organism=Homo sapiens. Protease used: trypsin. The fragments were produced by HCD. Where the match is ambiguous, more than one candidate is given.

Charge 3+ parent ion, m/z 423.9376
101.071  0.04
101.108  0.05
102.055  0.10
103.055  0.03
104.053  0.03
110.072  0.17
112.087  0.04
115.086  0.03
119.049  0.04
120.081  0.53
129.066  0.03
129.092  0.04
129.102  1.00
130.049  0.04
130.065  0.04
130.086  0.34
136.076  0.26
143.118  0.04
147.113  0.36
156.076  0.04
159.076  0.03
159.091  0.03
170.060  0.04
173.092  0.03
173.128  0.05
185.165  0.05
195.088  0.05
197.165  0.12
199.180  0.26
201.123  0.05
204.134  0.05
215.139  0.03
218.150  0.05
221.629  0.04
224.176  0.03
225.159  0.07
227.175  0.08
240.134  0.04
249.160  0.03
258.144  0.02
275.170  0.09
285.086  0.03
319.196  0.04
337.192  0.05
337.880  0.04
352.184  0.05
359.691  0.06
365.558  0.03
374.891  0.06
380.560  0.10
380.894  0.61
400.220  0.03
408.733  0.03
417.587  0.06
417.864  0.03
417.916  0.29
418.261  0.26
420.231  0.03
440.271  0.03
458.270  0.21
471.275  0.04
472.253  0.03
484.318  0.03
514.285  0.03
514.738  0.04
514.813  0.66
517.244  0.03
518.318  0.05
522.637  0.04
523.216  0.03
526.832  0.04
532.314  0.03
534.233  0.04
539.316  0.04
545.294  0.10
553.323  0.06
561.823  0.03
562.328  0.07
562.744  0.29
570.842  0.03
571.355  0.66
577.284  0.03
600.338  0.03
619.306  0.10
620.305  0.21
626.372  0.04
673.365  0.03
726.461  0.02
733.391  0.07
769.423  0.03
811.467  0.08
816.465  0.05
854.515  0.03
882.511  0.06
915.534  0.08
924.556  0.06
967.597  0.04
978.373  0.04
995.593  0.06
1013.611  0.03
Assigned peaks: y1 +K 147.11, y2 +A 218.15, y3 +G 275.17, y6 +ASV 532.31, y8 +QR 816.47, y8++ 408.73, y9 +V 915.53, y9++ 458.27, y10++ +L 514.81, y11++ +L 571.36, b10++ 526.83, y1-H2O 129.10, y1-NH3 130.09, y2-NH3 201.12, y3-NH3 258.14, y8-NH3++ 400.22, b2-H2O 224.18, b2-NH3 225.16, b8-NH3++ 440.27, b10-NH3++ 518.32, a1 101.11, precursor-NH3+++ 418.26, imm(Q) 101.07, imm(R-NH3) 112.09
Best hit: KLLVQRASVGAK [99%]
Elemental formula: C56H104N18O15; Precursor mass error: -1.5 ppm; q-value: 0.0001; Protein match: Splicing factor U2AF 65 kDa subunit (U2AF2, P26368); Organism: Homo sapiens; Order not shown by the fragments: Q5-R6, A7-V9